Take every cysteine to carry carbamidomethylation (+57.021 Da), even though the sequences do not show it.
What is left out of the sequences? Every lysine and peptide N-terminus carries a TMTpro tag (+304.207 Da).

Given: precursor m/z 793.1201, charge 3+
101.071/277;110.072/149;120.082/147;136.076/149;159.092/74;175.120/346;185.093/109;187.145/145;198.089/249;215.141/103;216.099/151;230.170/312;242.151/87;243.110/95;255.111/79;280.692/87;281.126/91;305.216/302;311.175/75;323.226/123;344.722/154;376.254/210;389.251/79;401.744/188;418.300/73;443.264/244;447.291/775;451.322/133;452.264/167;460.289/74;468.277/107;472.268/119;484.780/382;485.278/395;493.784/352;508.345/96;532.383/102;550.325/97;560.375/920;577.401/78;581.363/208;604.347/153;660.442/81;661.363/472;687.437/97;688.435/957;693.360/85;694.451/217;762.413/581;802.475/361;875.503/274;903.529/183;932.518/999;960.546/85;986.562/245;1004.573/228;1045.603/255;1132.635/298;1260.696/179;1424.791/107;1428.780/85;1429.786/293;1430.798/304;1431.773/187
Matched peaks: 175.120 is y1+ | 389.251 is y3+ | 460.289 is y4+ | 604.347 is y6+ | 661.363 is y7+ | 762.413 is y8+ | 875.503 is y9+ | 932.518 is y10+ | 1045.603 is y11+ | 1132.635 is y12+ | 1260.696 is y13+ | 376.254 is b1+ | 447.291 is b2+ | 560.375 is b3+ | 688.435 is b4+ | 802.475 is b5+ | 903.529 is b6+ | 1004.573 is b7+ | 443.264 is y4-NH3+ | 986.562 is b7-H2O+ | 532.383 is a3+ | 660.442 is a4+ | 187.145 is int(TL-CO) | 198.089 is int(NT-H2O) | 215.141 is int(TL) | 216.099 is int(NT) | 242.151 is int(LQ) | 243.110 is int(QN) | 101.071 is immonium Q | 305.216 is whole tag
Peptide candidates: {"AALQNTTLQSLGLTGGSATIR": "99%"}
Modifications: only the fixed ones; Molecular formula: C95[13C]7H178N28[15N]2O34; Cleavages seen: 18 of 20; Source protein: Tether containing UBX domain for GLUT4 (Aspscr1, Q8VBT9); Taxon: Mus musculus; Precursor neutral mass: 2376.338 Da; Order not shown by the fragments: G16-S17, T19-I20

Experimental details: The material is from Mus musculus. Sample details: material: medial prefrontal cortex. The protease here was trypsin. For these measurements the instrument was Orbitrap Fusion Lumos.